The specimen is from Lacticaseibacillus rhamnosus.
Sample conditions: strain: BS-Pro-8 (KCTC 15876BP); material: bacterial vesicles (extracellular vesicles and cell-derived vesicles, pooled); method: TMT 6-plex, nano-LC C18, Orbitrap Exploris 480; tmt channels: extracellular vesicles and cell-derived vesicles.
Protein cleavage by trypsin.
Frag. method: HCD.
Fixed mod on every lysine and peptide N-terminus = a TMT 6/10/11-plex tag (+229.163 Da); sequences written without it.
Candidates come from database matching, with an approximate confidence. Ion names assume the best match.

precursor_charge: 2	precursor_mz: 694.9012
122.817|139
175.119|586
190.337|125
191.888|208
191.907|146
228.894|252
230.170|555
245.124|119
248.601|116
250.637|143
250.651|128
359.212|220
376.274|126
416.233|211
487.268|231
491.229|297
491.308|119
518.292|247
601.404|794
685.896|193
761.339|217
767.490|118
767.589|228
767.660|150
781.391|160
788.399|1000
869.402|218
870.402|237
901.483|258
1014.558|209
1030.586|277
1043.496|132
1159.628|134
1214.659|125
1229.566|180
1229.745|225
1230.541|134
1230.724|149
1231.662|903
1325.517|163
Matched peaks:
175.119 → y1
601.404 → y5
1030.586 → y10
359.212 → b1
416.233 → b2
788.399 → b6
901.483 → b7
1014.558 → b8
245.124 → y2-NH3
685.896 → p-H2O²⁺
230.170 → cleaved tag
Peptide: EGSAVDLILSR, near certain
Molecular formula: C57[13C]4H106N15[15N]O20 | Theoretical neutral mass: 1387.7874 Da | Error: +0.3 ppm | Matched intensity: 43%